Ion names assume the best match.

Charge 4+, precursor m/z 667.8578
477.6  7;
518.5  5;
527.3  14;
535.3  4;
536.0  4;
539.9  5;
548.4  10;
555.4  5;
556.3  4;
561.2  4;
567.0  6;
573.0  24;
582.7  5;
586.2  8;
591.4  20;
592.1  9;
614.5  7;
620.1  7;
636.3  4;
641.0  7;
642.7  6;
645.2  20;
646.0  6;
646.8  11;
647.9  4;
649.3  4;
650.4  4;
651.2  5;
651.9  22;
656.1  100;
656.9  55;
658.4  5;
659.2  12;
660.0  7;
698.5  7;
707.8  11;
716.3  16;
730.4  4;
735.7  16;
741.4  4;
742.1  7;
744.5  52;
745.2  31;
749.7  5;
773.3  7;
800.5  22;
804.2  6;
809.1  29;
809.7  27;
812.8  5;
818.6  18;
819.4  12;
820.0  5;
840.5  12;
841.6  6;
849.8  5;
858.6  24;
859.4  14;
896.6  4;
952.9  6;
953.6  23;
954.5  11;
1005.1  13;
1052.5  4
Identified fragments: 548.4 -> y5 | 744.5 -> y14^2+ | 809.1 -> y15^2+ +E | 858.6 -> y16^2+ +V | 573.0 -> y16^3+ | 636.3 -> b5 | 840.5 -> b7 +FG | 953.6 -> b8 +I | 591.4 -> b10^2+ +VE | 716.3 -> y13^2+ or y20^3+ | 841.6 -> b7 M+1 | 954.5 -> b8 M+1
Interpretation: (cam)-VIHDNFGIVEGLM(ox)TTVHAITATQK
Probability: 45%
Close rivals: VIH(cam)DNFGIVEGLM(ox)TTVHAITATQK (25%)
Positional isomers that this scan does not fully resolve.
Neutral mass: 2667.402 Da

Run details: Taxonomy: Mus musculus. Experimental condition: run type: fraction series; material: bone marrow-derived macrophage conditioned medium; medium: serum-free medium; time: 24 hours culture; extract: SDS-PAGE gel slices, in-gel trypsin digest. The peptides come from proteins digested with trypsin. The peptides were measured on LTQ Orbitrap. Expect fragment mass errors of up to 0.5 m/z.